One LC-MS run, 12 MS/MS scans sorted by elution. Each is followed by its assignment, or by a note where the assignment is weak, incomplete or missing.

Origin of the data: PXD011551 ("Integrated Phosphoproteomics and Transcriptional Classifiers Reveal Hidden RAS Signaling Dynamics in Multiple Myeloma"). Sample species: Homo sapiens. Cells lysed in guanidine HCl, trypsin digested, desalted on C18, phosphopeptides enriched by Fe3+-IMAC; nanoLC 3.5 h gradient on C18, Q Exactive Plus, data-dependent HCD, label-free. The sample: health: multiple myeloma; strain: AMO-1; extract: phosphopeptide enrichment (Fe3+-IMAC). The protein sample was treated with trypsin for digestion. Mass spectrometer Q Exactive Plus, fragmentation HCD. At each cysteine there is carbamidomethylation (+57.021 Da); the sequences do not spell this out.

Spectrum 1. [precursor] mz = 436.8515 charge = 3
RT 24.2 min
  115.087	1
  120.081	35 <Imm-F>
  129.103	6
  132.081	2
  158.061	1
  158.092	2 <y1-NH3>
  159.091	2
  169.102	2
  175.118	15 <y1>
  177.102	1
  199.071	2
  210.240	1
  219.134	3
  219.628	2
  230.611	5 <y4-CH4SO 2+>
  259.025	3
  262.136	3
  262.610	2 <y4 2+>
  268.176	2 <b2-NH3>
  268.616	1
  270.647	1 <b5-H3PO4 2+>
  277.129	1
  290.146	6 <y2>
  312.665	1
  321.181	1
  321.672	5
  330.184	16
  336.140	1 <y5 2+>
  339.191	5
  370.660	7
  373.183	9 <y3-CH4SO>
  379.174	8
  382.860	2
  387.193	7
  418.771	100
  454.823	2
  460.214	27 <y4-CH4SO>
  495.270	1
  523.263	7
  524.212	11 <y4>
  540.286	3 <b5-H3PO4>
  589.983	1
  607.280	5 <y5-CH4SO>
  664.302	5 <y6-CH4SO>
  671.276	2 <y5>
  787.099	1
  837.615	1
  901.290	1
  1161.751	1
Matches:
* KRS[+79.9663]EGFSM[+15.9949]DR [fairly confident, 90%]
Formula: C49H82N17O21PS; Precursor error: -0.2 ppm; Explained intensity: 39%; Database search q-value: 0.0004; Stretches of unproven order: K1-G5, S7-M8

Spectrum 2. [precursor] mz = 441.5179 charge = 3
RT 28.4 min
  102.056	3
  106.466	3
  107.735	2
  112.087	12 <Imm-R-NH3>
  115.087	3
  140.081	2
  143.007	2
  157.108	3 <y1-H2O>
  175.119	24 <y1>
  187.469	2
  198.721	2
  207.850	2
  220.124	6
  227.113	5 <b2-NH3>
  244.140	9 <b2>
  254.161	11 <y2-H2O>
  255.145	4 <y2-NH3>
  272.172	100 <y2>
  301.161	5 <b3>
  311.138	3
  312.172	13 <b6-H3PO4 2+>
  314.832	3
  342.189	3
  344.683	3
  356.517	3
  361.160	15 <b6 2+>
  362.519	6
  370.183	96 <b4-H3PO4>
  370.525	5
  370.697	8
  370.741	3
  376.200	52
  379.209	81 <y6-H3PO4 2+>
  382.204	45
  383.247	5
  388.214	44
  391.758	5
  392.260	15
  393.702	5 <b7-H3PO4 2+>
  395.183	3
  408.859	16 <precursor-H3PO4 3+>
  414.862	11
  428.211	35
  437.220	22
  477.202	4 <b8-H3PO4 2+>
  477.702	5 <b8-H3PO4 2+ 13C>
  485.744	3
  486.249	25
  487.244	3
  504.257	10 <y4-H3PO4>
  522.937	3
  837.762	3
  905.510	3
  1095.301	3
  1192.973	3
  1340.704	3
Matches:
* SRGS[+79.9663]PRYS[+79.9663]PR [confident, 99%]
Formula: C48H81N19O21P2; Precursor error: -0.8 ppm; Explained intensity: 54%; Stretches of unproven order: S1-R2, S4-R6, Y7-S8

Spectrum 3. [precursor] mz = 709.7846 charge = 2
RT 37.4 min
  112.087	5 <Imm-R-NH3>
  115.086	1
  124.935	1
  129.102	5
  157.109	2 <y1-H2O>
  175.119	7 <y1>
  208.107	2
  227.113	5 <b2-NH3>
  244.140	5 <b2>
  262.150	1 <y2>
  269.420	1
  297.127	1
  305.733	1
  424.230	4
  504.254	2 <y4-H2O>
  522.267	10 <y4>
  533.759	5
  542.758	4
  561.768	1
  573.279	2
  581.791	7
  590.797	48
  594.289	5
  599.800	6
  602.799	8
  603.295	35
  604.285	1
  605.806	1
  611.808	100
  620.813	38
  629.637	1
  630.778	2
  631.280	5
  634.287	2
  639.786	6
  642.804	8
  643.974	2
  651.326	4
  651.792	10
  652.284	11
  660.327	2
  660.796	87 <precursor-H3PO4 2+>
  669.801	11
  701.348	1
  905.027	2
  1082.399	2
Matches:
* SRYS[+79.9663]RS[+79.9663]PYSR [tentative, 60%]
* SRY[+79.9663]SRS[+79.9663]PYSR [doubtful, 20%]
* S[+79.9663]RYSRS[+79.9663]PYSR [doubtful, 5%]
* other [doubtful, 15%]
These differ only in where the modification sits.

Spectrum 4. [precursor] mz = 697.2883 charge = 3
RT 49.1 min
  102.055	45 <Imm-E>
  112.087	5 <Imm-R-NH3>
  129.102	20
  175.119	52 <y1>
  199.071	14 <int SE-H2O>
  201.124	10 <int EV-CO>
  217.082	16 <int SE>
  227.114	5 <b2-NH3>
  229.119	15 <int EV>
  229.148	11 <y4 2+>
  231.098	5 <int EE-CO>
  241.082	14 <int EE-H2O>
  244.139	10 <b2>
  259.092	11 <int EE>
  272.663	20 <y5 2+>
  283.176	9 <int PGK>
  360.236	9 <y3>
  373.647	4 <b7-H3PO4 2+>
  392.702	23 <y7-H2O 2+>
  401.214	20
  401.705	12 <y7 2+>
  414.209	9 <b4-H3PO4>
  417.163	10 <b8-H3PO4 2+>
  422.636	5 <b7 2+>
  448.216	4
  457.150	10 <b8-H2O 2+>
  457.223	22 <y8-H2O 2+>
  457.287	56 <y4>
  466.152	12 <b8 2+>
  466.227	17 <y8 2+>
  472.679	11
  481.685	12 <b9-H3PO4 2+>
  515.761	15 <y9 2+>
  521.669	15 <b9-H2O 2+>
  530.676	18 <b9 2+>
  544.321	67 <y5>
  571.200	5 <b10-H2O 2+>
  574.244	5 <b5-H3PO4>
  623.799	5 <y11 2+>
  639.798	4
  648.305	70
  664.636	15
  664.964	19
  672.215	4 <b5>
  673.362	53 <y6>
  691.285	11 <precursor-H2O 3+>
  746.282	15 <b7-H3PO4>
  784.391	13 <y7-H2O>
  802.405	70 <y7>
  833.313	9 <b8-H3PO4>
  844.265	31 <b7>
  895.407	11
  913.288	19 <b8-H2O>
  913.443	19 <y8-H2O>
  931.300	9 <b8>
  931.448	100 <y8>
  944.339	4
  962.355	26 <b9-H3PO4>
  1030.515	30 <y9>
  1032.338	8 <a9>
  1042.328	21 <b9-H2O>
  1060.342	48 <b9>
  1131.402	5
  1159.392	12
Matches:
* SRS[+79.9663]TCGDSEVEEESPGKR [leaning, 70%]
* SRST[+79.9663]CGDSEVEEESPGKR [doubtful, 30%]
These differ only in where the modification sits.

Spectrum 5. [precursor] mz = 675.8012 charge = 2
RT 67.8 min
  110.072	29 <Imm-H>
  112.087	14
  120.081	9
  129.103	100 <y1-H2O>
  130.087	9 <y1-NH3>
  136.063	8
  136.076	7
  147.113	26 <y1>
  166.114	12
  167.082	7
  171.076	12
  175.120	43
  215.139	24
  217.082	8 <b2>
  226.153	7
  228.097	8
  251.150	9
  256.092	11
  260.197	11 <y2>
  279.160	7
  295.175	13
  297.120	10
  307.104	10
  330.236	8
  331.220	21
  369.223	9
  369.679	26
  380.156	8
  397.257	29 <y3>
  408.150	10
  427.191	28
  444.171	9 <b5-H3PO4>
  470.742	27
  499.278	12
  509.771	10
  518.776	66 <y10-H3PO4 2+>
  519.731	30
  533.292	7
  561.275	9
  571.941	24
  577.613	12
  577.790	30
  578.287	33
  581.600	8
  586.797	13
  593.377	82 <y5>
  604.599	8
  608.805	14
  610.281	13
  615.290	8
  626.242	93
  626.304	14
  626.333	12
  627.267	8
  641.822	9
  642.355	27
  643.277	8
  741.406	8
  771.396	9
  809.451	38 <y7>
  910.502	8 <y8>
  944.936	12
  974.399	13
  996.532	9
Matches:
* ESS[+79.9663]GTSEPVHLK [fairly confident, 95%]
Formula: C53H88N15O24P; Precursor error: +1.1 ppm; Explained intensity: 34%; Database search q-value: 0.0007; Stretches of unproven order: E1-S2, S3-G4, S6-E7, P8-V9

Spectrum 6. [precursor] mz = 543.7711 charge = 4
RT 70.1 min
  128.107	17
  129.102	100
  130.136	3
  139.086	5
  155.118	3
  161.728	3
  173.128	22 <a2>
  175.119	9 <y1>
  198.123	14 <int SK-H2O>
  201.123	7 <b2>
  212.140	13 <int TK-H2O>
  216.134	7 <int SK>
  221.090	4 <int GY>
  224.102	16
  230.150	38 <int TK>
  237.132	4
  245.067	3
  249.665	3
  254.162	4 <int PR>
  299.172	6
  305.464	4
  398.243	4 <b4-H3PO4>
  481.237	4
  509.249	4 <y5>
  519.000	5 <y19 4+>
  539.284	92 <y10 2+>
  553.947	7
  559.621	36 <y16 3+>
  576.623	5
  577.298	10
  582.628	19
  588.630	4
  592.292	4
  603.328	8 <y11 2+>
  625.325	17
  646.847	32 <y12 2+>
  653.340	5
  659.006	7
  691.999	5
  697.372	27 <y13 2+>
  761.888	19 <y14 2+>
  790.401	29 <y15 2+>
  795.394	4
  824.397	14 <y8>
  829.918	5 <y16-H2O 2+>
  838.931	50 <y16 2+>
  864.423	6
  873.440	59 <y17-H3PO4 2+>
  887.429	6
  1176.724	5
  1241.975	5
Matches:
* VTKS[+79.9663]PGETSKPRPFAGGGYR [confident, 99%]
Formula: C92H147N28O31P; Precursor error: +1.3 ppm; Explained intensity: 64%; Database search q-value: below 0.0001; Stretches of unproven order: K3-S4, P11-R12, P13-A15, G16-Y19

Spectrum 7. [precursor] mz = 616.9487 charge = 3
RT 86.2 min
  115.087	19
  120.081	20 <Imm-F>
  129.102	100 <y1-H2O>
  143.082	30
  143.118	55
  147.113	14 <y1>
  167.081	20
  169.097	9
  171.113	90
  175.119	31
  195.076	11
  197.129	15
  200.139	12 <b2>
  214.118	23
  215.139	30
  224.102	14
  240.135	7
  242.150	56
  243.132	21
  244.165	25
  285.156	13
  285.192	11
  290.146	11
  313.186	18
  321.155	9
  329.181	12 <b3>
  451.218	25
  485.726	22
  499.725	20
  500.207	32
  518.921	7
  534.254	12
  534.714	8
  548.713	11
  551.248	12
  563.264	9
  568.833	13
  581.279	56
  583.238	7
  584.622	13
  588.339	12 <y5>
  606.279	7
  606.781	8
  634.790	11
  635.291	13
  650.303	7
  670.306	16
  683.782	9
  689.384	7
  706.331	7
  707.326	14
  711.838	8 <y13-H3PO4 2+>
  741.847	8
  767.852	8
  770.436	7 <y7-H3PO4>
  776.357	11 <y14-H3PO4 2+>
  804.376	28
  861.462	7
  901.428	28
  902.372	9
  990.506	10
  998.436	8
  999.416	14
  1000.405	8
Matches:
* AKESDFSDTLS[+79.9663]PSKEK [leaning, 80%]
* other [doubtful, 20%]

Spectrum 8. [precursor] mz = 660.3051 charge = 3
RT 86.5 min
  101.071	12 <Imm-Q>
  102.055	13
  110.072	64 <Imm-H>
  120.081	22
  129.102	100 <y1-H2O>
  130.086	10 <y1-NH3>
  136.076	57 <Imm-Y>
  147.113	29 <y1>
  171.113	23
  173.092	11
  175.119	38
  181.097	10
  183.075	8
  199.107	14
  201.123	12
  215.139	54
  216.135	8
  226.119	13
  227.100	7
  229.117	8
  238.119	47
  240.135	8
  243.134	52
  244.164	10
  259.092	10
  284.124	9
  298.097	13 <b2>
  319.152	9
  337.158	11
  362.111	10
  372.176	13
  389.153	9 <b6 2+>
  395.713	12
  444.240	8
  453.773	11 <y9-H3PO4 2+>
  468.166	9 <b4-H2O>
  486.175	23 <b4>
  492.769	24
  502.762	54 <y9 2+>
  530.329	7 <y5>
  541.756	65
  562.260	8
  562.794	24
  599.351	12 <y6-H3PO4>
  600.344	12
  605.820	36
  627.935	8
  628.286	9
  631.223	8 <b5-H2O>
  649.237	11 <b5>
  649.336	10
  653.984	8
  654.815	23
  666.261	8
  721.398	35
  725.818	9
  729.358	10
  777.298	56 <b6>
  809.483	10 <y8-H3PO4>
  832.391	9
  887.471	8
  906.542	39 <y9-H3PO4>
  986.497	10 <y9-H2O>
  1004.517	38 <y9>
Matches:
* HCSTYQPTPPLS[+79.9663]PASKK [fairly confident, 90%]
Formula: C83H132N23O29PS; Precursor error: -4.3 ppm; Explained intensity: 44%; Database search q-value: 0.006; Stretches of unproven order: H1-C2, S3-T4, P7-T8, P9-S12, P13-K16

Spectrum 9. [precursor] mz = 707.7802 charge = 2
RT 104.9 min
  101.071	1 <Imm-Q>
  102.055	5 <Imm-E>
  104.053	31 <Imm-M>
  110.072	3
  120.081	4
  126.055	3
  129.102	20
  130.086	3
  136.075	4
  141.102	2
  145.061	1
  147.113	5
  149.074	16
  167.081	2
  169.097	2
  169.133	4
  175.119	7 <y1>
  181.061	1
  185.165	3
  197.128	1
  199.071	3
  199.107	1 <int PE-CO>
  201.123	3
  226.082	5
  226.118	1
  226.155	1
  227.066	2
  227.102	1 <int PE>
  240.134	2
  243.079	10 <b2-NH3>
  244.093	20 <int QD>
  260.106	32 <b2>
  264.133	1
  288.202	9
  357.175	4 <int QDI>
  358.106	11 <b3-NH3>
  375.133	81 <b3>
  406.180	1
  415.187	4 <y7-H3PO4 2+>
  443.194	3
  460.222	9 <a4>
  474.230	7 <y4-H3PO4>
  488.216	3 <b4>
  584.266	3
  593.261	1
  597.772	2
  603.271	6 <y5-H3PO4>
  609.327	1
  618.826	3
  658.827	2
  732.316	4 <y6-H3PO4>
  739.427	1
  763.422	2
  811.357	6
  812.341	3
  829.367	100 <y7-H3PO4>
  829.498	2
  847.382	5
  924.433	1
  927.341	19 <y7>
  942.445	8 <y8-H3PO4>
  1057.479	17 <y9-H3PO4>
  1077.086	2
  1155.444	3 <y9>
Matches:
* MQDIPEETES[+79.9663]R [tentative, 60%]
* MQDIPEET[+79.9663]ESR [tentative, 40%]
These differ only in where the modification sits.

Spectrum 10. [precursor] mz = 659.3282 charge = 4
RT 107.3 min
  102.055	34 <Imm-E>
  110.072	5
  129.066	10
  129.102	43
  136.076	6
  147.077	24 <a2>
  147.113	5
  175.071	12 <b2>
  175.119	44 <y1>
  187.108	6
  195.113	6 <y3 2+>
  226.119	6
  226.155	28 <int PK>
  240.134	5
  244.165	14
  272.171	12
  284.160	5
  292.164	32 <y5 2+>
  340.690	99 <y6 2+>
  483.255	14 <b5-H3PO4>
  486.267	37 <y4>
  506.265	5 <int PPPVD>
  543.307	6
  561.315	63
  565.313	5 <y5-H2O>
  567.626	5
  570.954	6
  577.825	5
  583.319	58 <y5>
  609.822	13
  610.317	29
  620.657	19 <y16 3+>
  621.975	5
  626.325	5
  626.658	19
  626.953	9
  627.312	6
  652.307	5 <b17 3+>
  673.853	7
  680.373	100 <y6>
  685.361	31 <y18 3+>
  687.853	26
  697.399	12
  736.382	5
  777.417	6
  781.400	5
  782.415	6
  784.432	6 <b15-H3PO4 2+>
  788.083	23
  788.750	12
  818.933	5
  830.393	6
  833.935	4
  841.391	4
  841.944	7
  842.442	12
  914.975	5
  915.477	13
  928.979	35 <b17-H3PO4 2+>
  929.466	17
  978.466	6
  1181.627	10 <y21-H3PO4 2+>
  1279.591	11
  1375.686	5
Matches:
* SSPKT[+79.9663]PPRRPVPVADCEPPPVDR [fairly confident, 85%]
* other [doubtful, 15%]
Formula: C110H181N34O37PS; Precursor error: +2.0 ppm; Explained intensity: 56%; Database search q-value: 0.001; Stretches of unproven order: P3-T5, R8-E17, V21-D22

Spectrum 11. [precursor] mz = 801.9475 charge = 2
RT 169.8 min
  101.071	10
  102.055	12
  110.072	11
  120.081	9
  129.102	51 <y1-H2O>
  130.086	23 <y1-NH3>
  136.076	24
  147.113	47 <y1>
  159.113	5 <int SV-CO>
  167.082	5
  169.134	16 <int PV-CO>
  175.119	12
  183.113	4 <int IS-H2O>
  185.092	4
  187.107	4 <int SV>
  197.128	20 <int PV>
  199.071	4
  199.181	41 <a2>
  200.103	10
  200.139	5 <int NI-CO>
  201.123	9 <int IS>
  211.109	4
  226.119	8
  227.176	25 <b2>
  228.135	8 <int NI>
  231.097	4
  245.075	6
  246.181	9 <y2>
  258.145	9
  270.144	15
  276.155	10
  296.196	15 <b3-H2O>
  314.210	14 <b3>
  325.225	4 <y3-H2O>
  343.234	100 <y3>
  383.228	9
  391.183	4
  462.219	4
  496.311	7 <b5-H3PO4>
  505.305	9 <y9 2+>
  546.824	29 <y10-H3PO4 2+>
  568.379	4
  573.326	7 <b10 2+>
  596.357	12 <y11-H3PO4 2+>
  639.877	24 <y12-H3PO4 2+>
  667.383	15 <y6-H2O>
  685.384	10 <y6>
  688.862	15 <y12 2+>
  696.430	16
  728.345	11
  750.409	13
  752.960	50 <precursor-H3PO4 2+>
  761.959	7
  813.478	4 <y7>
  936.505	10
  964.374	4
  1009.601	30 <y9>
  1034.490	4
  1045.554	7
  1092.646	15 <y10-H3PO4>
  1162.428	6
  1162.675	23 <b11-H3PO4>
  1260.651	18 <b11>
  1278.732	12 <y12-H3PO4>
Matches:
* IISVT[+79.9663]PVKNIDPVK [confident, 99%]
Formula: C70H124N17O23P; Precursor error: +0.7 ppm; Explained intensity: 73%; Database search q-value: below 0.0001; Stretches of unproven order: V4-T5, P6-V7, N9-I10

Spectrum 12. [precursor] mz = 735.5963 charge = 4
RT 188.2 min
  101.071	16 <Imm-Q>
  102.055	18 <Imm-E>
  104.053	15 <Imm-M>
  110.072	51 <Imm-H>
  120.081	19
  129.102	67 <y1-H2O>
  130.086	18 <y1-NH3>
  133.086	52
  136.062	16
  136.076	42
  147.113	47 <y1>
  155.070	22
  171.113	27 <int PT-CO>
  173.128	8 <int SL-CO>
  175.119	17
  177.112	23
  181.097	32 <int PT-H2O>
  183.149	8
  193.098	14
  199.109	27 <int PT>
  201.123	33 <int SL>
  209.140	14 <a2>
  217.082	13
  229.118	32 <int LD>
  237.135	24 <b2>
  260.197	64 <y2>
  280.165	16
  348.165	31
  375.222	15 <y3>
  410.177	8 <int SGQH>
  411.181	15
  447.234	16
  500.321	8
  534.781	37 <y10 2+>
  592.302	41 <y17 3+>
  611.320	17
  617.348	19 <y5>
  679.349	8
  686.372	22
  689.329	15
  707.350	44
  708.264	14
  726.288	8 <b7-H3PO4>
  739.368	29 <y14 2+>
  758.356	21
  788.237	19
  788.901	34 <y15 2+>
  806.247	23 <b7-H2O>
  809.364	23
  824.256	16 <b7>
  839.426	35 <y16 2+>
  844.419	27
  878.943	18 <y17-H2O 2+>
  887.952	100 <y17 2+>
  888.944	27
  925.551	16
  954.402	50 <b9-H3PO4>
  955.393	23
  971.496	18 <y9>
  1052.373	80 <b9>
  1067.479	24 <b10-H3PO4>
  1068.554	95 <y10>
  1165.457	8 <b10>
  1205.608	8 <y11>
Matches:
* HVMS[+79.9663]DSSLDLPTVSGQHPPAADIEDLK [leaning, 75%]
* HVMSDS[+79.9663]SLDLPTVSGQHPPAADIEDLK [doubtful, 15%]
* HVMSDSS[+79.9663]LDLPTVSGQHPPAADIEDLK [doubtful, 5%]
These differ only in where the modification sits.